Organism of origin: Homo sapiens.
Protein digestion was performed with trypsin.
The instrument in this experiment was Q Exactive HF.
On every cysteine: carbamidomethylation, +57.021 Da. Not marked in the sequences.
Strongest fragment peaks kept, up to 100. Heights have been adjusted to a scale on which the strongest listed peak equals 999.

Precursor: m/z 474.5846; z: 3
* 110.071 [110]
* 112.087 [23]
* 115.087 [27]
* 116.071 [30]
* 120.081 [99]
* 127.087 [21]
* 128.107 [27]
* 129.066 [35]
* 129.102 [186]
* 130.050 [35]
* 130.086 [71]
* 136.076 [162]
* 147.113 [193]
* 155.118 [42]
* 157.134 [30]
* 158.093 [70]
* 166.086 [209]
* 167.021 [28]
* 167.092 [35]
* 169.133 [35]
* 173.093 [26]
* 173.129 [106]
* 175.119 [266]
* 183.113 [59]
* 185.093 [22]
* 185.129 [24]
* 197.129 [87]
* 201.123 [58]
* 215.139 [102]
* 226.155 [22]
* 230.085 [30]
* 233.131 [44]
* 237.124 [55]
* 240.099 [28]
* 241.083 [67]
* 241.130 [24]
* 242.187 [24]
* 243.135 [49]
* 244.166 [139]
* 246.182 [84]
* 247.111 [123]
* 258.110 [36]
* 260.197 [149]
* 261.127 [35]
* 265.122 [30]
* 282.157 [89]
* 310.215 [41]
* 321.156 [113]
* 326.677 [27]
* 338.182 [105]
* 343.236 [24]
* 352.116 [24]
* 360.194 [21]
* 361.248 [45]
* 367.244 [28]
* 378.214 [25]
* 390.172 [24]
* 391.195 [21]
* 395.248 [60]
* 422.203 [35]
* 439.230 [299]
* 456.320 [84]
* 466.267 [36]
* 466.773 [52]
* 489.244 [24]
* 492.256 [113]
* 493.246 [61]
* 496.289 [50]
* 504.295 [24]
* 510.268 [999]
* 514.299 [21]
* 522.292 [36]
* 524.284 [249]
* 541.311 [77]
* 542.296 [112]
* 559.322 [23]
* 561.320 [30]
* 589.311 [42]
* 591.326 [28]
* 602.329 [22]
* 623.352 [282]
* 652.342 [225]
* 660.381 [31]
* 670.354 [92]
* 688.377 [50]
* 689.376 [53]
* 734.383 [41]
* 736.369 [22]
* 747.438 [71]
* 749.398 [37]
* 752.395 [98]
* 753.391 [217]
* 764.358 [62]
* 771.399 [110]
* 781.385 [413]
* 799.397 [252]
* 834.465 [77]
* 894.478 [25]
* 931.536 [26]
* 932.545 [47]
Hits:
- (ac)-TRLEQEIATYR, 85%
- something unlisted, 15%
Modifications: acetylation on the N-terminus
Theoretical neutral mass: 1420.7310 Da
Precursor mass error: +0.7 ppm
Explained intensity: 55%
Backbone bonds with an ion: 7 of 10
Measured neutral mass: 1420.732 Da
Ions assigned: y1 = 175.119, y2 = 338.182, y3 = 439.230, y4 = 510.268, y5 = 623.352, y6 = 752.395, b4 = 542.296, b5 = 670.354, b6 = 799.397, y1-NH3 = 158.093, y2-NH3 = 321.156, y3-NH3 = 422.203, y4-H2O = 492.256, y4-NH3 = 493.246, y6-H2O = 734.383, b2-H2O = 282.157, b4-H2O = 524.284, b5-H2O = 652.342, b5-H2O²⁺ = 326.677, b6-H2O = 781.385, b6-H2O²⁺ = 391.195, b7-H2O = 894.478, a1 = 116.071, a4 = 514.299, a6 = 771.399, internal IA-CO = 157.134, internal AT = 173.093, internal IA = 185.129, internal LE-CO = 215.139, internal EQ-H2O = 240.099, internal LE = 243.135, internal EQ = 258.110, imm R-NH3 = 112.087, imm Y = 136.076